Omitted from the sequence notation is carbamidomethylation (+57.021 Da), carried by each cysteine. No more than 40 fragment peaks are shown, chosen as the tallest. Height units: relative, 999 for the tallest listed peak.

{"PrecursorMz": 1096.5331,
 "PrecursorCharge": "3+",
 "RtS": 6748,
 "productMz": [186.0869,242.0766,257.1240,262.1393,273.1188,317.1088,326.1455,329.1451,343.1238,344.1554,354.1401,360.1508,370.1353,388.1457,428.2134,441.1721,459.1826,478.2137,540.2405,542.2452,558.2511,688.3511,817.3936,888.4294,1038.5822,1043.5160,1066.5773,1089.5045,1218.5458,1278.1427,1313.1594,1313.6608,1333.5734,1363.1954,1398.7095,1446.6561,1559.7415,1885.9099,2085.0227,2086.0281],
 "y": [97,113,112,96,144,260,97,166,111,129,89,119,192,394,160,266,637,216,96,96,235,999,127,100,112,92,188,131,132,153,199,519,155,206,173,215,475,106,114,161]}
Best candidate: unidentified
Measured neutral mass: 3286.577 Da

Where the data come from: Proteins were proteolysed with trypsin. Acquisition details: instrument Orbitrap Exploris 480, fragmentation HCD.